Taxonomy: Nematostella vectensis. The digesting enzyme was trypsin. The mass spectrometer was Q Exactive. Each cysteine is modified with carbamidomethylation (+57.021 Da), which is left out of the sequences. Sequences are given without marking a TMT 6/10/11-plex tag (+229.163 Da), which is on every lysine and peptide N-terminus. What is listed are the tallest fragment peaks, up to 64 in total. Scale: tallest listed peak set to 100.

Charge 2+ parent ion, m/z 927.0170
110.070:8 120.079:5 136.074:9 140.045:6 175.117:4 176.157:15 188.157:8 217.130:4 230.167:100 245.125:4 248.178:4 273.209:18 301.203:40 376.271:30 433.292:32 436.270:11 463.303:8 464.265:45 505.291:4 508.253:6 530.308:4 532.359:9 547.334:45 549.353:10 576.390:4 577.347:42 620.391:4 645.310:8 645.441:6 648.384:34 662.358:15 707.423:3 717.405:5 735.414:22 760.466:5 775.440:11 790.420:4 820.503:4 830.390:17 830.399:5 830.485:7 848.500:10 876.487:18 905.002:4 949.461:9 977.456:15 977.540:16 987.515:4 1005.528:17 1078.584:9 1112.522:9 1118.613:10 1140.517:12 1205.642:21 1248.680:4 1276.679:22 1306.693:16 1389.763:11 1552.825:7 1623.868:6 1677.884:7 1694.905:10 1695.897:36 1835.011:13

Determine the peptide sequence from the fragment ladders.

For precursor m/z 927.0170 and charge 2+: neutral mass 1852.019 Da.

Take water plus a proton (19.018) as the start and read the y series from the C-terminus:
y1 376.271: +357.253 = K(+229.16)
y2 433.292: +57.021 = G
y3 547.334: +114.042 = N
y4 662.358: +115.024 = D
y5 775.440: +113.082 = L/I
y6 876.487: +101.047 = T
y7 1005.528: +129.041 = E
y8 1118.613: +113.085 = L/I
y9 1205.642: +87.029 = S
y10 1276.679: +71.037 = A
y11 1389.763: +113.084 = L/I
y12 1552.825: +163.062 = Y
Intact peptide (MH+) less the final y ion: 300.20 = A with the terminal +229.16

Reading the b ions from the N-terminus, with a proton (1.007) as the start:
b1 301.203: +300.196 = A with the terminal +229.16
b2 464.265: +163.062 = Y
b3 577.347: +113.082 = L/I
b4 648.384: +71.037 = A
b5 735.414: +87.030 = S
b6 848.500: +113.086 = L/I
b7 977.540: +129.040 = E
b8 1078.584: +101.044 = T
b10 1306.693: +228.109 = a gap (could be D + L/I, or E + V, or M + P, in either order)
MH+ - H2O - last b ion: 528.32 = an unread stretch

For the matched peptide, AYLASLETLDNGK, the calculated mass is 1852.035 Da. The mass differences alone cannot distinguish L from I.

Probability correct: 99%
Identified fragments:
- Imm-Y, 136.074
- whole tag, 230.167
- a1, 273.209
- b1, 301.203
- y1, 376.271
- y2, 433.292
- a2, 436.270
- b2, 464.265
- y3-NH3, 530.308
- y3, 547.334
- a3, 549.353
- b3, 577.347
- a4, 620.391
- b4, 648.384
- y4, 662.358
- a5, 707.423
- b5-H2O, 717.405
- b5, 735.414
- y5, 775.440
- a6, 820.503
- b6-H2O, 830.485
- b6, 848.500
- y6, 876.487
- b7, 977.540
- y7-H2O, 987.515
- y7, 1005.528
- b8, 1078.584
- y8, 1118.613
- y9, 1205.642
- y10, 1276.679
- b10, 1306.693
- y11, 1389.763
- y12, 1552.825